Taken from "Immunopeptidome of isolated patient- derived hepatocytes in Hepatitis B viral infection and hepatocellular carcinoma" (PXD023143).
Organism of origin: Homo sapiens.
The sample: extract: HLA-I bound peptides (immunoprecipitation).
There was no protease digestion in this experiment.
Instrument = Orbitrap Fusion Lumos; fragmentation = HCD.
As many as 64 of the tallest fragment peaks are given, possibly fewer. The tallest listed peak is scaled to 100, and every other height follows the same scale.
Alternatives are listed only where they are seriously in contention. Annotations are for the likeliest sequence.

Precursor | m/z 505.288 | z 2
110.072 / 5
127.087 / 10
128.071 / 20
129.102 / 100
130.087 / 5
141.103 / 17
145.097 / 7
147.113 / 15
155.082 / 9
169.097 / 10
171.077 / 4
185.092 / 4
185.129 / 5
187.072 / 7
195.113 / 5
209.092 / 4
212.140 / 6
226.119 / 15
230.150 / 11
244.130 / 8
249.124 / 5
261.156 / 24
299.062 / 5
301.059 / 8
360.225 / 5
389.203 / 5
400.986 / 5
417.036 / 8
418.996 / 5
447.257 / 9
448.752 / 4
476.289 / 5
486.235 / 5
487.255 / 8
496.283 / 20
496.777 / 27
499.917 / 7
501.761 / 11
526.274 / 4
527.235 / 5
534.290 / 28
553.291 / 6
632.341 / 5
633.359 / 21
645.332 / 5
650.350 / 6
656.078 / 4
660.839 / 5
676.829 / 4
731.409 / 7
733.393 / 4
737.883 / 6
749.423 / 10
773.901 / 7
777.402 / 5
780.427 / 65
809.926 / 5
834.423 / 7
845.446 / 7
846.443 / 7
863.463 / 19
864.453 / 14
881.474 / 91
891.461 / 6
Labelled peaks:
- y1, 147.113
- y2, 261.156
- y3, 360.225
- y4, 447.257
- y5, 534.290
- y6, 633.359
- y7, 780.427
- y8, 881.474
- b2, 230.150
- b4, 476.289
- b6, 650.350
- b7, 749.423
- b8, 863.463
- y1-18, 129.102
- y1-17, 130.087
- y2-17, 244.130
- y8-17, 864.453
- b2-18, 212.140
- b6-18, 632.341
- b7-18, 731.409
- b8-18, 845.446
- b8-17, 846.443
- precursor-18^2, 496.283
- precursor-17^2, 496.777
- internal TF, 249.124
Candidates, best first:
1. KTFVSSVNK (99%)
Monoisotopic mass: 1008.5604 Da; Matched intensity: 66%; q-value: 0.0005; Protein match: Flavin-containing monooxygenase 3 (FMO3, P31513); Position in protein: 107-115